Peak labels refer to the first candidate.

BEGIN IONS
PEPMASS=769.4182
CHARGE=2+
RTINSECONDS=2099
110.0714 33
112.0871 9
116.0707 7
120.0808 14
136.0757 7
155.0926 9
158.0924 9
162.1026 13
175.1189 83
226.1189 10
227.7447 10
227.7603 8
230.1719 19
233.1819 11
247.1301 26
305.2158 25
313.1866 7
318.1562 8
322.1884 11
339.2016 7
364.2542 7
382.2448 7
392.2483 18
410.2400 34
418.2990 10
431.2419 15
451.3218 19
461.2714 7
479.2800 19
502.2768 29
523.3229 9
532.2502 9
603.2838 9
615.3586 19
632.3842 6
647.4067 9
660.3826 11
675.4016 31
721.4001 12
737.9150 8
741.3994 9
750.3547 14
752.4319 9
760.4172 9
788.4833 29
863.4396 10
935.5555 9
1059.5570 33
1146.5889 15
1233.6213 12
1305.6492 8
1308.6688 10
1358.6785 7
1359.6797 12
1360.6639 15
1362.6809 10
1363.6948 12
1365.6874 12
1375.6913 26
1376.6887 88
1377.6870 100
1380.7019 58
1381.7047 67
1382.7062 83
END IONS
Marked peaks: {"175.1189": "y1 +R", "532.2502": "y5", "603.2838": "y6 +A", "750.3547": "y7 +F", "863.4396": "y8 +I", "1059.5570": "y10 +PV", "1146.5889": "y11 +S", "392.2483": "b1 +(+304.21)-S", "479.2800": "b2 +S", "675.4016": "b4 +PV", "788.4833": "b5 +I", "935.5555": "b6 +F", "158.0924": "y1-NH3", "461.2714": "b2-H2O", "364.2542": "a1", "647.4067": "a4", "760.4172": "p-H2O^2", "112.0871": "immonium R-NH3", "120.0808": "immonium F", "305.2158": "whole tag"}
Peptide call: (+304.21)-SSPVIFAGGQDR
Probability: 0.99
Modified residues: a TMTpro tag on the N-terminus | Mass error: -0.2 ppm | Matched intensity: 29% | Bond coverage: 7 of 11 | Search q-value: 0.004 | Organism: Homo sapiens | Neutral mass: 1536.822 Da | Residues whose order the peaks leave open: P3-V4, G8-D11

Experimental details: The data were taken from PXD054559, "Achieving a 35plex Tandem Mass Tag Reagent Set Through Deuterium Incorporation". Sample origin: Homo sapiens. Sample conditions: material: cells. For digestion, trypsin was used. Precursors were fragmented using HCD.